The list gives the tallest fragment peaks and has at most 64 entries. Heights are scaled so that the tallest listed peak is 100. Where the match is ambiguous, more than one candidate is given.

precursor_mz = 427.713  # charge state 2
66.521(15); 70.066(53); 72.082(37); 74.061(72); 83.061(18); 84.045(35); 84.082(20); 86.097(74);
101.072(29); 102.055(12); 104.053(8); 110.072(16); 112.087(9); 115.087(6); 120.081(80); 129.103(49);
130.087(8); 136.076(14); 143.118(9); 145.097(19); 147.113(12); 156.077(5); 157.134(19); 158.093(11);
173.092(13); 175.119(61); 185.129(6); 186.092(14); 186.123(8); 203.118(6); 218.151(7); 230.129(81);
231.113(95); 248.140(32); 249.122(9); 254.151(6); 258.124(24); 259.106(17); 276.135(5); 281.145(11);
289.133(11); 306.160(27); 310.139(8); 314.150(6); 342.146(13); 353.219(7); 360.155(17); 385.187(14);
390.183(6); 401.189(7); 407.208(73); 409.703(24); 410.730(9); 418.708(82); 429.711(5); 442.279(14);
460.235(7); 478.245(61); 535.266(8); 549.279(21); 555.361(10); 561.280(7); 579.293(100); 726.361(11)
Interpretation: QFTATMR, 99%
Explained intensity: 59%
Cleavages seen: 6 of 6
Species: Paracoccus denitrificans
Measured neutral mass: 853.411 Da
Peak annotations: 175.119 y1+, 306.160 y2+, 407.208 y3+, 478.245 y4+, 579.293 y5+, 726.361 y6+, 276.135 b2+, 158.093 y1-NH3+, 289.133 y2-NH3+, 390.183 y3-NH3+, 460.235 y4-H2O+, 231.113 y4-NH3++, 561.280 y5-H2O+, 281.145 y5-H2O++, 258.124 b2-H2O+, 259.106 b2-NH3+, 360.155 b3-NH3+, 101.072 a1+, 248.140 a2+, 418.708 parent-H2O++, 145.097 TA-CO internal, 173.092 TA internal, 249.122 FT internal, 74.061 imm. T, 84.045 imm. Q-NH3, 104.053 imm. M, 112.087 imm. R-NH3, 120.081 imm. F

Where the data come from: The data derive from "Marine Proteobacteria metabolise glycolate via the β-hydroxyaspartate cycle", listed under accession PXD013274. The biological source of the sample is Paracoccus denitrificans PD1222. Sample details: strain: PD1222; material: cells; time: mid-exponential phase; extract: SDS lysate, tryptic peptides (SP3). Protein digestion was performed with trypsin. Analysis was carried out on Q Exactive.